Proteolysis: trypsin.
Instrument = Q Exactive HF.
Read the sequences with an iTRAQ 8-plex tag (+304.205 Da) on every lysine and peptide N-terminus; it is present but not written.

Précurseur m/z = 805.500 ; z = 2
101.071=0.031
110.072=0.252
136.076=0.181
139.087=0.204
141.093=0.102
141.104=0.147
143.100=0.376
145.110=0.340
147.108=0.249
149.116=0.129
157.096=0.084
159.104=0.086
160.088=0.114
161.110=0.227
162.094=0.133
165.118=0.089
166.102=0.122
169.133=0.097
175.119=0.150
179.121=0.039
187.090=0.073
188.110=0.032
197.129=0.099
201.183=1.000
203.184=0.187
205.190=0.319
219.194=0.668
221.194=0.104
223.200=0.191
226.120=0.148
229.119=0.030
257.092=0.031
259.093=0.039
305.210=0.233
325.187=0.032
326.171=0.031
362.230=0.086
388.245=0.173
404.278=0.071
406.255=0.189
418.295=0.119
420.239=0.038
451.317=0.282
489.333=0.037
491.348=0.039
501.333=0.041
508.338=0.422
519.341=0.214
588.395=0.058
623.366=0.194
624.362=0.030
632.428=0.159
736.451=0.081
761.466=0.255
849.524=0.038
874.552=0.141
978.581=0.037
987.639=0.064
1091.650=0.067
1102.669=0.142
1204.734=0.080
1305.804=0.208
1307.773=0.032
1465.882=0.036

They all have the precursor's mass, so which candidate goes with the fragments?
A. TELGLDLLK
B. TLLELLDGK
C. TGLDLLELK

Option B, TLLELLDGK. Matching the b and y ions to the spectrum gives 3 for A, 15 for B and 3 for C.

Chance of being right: 99%
Interpreted peaks: 305.21 = tag ion, 406.26 = b1, 451.32 = y1, 491.35 = a2, 501.33 = b2-18, 508.34 = y2, 519.34 = b2, 623.37 = y3, 632.43 = b3, 736.45 = y4, 761.47 = b4, 849.52 = y5, 874.55 = b5, 978.58 = y6, 987.64 = b6, 1091.65 = y7, 1102.67 = b7, 1204.73 = y8